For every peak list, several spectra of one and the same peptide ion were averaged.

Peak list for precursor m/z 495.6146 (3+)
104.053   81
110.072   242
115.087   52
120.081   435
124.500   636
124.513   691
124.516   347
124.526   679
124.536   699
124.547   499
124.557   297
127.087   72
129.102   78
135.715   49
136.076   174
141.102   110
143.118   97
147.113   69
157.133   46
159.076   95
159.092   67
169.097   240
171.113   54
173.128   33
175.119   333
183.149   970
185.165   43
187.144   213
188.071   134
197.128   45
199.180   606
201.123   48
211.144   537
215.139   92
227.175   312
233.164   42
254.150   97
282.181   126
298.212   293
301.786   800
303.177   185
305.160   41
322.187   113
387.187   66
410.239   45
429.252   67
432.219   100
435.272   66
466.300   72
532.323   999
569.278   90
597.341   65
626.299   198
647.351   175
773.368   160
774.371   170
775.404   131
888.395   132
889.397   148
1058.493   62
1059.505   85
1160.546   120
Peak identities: 175.119 [y1], 322.187 [y2], 435.272 [y3], 532.323 [y4], 647.351 [y5], 775.404 [y6], 227.175 [b2], 298.212 [b3], 429.252 [b4], 597.341 [b6], 305.160 [y2-NH3], 199.180 [a2], 282.181 [int PAL], 410.239 [int PALQ], 104.053 [imm M], 120.081 [imm F]
Best match: LIAMPALQDPIFR (0.99)
PTMs: none | Monoisotopic mass: 1483.8221 Da | Intensity explained: 28% | Cleavages seen: 10 of 12 | Order taken from the database: P5-A6

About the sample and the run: Taxonomy: Escherichia coli. Fragmented by HCD.